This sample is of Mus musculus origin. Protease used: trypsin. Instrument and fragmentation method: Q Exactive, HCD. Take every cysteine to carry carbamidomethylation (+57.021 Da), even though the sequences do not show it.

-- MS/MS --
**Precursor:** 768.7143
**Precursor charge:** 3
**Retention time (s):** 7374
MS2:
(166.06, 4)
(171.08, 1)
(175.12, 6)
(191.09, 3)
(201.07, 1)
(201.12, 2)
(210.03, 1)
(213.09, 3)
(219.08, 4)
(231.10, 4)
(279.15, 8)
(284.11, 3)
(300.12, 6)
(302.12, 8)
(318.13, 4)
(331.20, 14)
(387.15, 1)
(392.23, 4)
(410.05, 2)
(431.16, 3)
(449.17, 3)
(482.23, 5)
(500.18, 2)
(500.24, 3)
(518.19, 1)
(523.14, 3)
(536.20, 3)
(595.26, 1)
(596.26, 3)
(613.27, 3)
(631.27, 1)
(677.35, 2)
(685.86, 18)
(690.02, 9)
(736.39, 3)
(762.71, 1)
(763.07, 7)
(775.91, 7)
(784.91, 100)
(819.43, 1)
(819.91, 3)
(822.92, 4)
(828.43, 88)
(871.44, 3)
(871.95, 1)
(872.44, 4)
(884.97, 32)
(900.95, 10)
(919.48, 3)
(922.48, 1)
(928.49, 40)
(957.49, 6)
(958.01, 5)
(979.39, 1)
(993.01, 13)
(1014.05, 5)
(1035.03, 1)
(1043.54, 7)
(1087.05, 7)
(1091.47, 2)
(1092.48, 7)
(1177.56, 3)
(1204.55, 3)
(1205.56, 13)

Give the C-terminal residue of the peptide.
Residue: arginine (R).

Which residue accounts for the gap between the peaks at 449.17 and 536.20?
Difference 87.03, in line with serine (S) (residue mass 87.03).

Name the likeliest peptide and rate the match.
MSTESLSPTPGPESSRWSLVR
Reliability: 99%

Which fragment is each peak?
175.12 -> y1 | 191.09 -> a2 | 201.07 -> b2-H2O | 201.12 -> int(SL) | 213.09 -> int(TE-H2O) | 219.08 -> b2 | 231.10 -> int(TE) | 300.12 -> int(STE-H2O) | 302.12 -> b3-H2O | 318.13 -> int(STE) | 431.16 -> b4-H2O | 449.17 -> b4 | 518.19 -> b5-H2O | 536.20 -> b5 | 631.27 -> b6-H2O | 677.35 -> y12-NH3^2 | 685.86 -> y12^2 | 736.39 -> y13^2 | 762.71 -> p-H2O^3 | 775.91 -> y14-H2O^2 | 784.91 -> y14^2 | 819.43 -> y15-H2O^2 | 819.91 -> y15-NH3^2 | 828.43 -> y15^2 | 884.97 -> y16^2 | 919.48 -> y17-H2O^2 | 928.49 -> y17^2 | 993.01 -> y18^2 | 1043.54 -> y19^2 | 1087.05 -> y20^2

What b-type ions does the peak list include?
b2, b4 and b5.

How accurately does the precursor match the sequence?
Against the calculated m/z of 768.7145, the error is -0.2 ppm.